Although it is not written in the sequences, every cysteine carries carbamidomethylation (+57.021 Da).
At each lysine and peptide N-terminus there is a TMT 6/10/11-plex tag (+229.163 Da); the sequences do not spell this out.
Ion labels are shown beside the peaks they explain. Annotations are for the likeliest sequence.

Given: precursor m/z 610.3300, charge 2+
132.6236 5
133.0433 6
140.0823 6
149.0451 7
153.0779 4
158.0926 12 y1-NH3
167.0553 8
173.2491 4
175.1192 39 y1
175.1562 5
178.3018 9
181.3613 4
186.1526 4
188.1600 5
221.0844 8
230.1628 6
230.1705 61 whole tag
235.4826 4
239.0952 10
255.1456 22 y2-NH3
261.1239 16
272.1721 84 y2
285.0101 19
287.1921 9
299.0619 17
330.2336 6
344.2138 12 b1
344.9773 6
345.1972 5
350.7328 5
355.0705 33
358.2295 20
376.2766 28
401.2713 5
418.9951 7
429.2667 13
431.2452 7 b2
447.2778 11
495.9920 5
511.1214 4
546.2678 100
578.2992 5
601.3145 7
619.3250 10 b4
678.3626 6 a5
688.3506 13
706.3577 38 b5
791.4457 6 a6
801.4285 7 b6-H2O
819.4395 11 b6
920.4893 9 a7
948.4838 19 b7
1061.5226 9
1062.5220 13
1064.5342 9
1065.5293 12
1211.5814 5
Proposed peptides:
1) NSTSSIEPR (99%)
Mods: only the fixed ones; Elemental formula: C47[13C]4H87N14[15N]O19; Calculated monoisotopic mass: 1218.6407 Da; Mass error: +3.9 ppm; Share of listed intensity explained: 42%; Bonds covered: 7 of 8; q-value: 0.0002

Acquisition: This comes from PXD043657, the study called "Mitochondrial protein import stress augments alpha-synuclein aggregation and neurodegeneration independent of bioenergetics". Source species: Mus musculus. Conditions of this sample: material: spinal cord, Triton X-100 insoluble fraction; extract: 0.5% Triton X-100 insoluble fraction. Digestion: trypsin. Mass spectrometer used: Orbitrap Fusion Lumos.